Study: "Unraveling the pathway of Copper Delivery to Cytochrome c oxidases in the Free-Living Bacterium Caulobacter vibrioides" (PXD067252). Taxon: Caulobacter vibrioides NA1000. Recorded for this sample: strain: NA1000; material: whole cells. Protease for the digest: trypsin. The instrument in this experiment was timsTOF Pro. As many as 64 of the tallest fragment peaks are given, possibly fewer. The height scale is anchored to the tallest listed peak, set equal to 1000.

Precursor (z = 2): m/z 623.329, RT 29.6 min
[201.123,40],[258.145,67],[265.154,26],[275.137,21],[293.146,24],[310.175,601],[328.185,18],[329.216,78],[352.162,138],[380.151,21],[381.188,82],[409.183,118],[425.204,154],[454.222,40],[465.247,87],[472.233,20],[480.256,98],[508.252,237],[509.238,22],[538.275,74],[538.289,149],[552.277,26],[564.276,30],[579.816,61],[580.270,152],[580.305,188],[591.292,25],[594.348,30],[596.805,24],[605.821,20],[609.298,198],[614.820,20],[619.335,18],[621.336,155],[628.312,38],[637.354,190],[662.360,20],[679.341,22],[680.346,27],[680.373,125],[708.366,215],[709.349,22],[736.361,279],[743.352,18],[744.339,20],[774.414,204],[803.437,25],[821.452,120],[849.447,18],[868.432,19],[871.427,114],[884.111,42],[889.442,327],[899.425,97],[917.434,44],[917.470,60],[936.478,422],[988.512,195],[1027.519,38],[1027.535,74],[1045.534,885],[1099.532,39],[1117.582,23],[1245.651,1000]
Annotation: 310.18 [y2 +YK] | 425.20 [y3 +D] | 538.29 [y4 +I] | 637.35 [y5 +V] | 774.41 [y6 +H] | 889.44 [y7 +D] | 988.51 [y8 +V] | 1045.53 [y9 +G] | 579.82 [y10^2 +I] | 201.12 [b2 +SI] | 258.15 [b3 +G] | 609.30 [b6 +VDH] | 708.37 [b7 +V] | 821.45 [b8 +I] | 936.48 [b9 +D] | 1099.53 [b10 +Y] | 293.15 [y2-NH3] | 871.43 [y7-H2O] | 1027.52 [y9-H2O] | 591.29 [b6-H2O] | 803.44 [b8-H2O] | 680.37 [a7] | 614.82 [precursor-NH3^2] | 1245.65 [precursor] | 328.19 [internal-VID] | 352.16 [internal-VDH] | 409.18 [internal-GVDH] | 465.25 [internal-DHVI]
Candidates:
#1 SIGVDHVIDYK - 0.99
Modifications: none
Molecular formula: C56H88N14O18
Calculated mass: 1244.6401 Da
Explained intensity: 72%
Bonds covered: 10 of 10
Stretches of unproven order: none